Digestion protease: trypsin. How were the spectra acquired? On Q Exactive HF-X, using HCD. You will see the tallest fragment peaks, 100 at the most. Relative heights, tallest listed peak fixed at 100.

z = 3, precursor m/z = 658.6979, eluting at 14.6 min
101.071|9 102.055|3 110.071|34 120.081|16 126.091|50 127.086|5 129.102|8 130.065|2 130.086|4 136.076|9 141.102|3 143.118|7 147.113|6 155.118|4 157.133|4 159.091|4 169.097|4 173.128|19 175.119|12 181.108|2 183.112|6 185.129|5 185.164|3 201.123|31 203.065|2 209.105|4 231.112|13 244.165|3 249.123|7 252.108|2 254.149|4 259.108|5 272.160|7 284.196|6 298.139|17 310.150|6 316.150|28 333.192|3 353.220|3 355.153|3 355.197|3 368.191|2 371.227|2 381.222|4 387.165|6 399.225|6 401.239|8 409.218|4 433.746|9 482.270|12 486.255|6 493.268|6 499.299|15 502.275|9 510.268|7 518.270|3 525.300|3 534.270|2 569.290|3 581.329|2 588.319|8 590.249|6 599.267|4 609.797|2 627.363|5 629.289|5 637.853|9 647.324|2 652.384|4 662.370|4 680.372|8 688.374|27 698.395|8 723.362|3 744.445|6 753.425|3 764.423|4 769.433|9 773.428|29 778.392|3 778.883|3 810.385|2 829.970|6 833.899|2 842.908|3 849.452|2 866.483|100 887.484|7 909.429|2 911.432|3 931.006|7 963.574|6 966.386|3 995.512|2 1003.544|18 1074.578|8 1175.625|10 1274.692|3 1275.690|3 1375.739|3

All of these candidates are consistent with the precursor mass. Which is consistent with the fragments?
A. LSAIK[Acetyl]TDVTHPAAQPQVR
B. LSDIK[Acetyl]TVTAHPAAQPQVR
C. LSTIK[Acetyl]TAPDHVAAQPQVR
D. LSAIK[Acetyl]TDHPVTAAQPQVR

B, which is LSDIK[Acetyl]TVTAHPAAQPQVR. Per candidate, the matched b and y ions number 13 for A, 22 for B, 8 for C and 9 for D.

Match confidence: 99%
Peak identities: {"101.071": "immonium Q", "110.071": "immonium H", "126.091": "immonium K(ac)-NH3", "141.102": "internal-PA-CO", "143.118": "immonium K(ac)", "169.097": "internal-PA", "173.128": "a2", "175.119": "y1", "181.108": "internal-AH-CO", "183.112": "b2-H2O", "201.123": "b2", "203.065": "internal-SD", "209.105": "internal-AH", "244.165": "internal-K[Acetyl]T-CO", "254.149": "internal-K[Acetyl]T-H2O", "272.160": "internal-K[Acetyl]T", "284.196": "internal-IK[Acetyl]", "298.139": "b3-H2O", "310.150": "internal-TAH", "316.150": "b3", "353.220": "internal-K[Acetyl]TV-H2O", "368.191": "internal-PAAQ", "371.227": "internal-K[Acetyl]TV", "399.225": "internal-DIK[Acetyl]", "409.218": "internal-VTAH", "433.746": "y8++", "482.270": "y4-NH3", "486.255": "internal-SDIK[Acetyl]", "499.299": "y4", "502.275": "y9++", "581.329": "b5-H2O", "588.319": "y11++", "627.363": "y5", "637.853": "y12++", "688.374": "y13++", "698.395": "y6", "764.423": "y14-H2O++", "769.433": "y7", "773.428": "y14++", "829.970": "y15++", "849.452": "y8-NH3", "866.483": "y8", "887.484": "y16++", "931.006": "y17++", "1003.544": "y9", "1074.578": "y10", "1175.625": "y11", "1274.692": "y12", "1275.690": "y12 isotope", "1375.739": "y13"}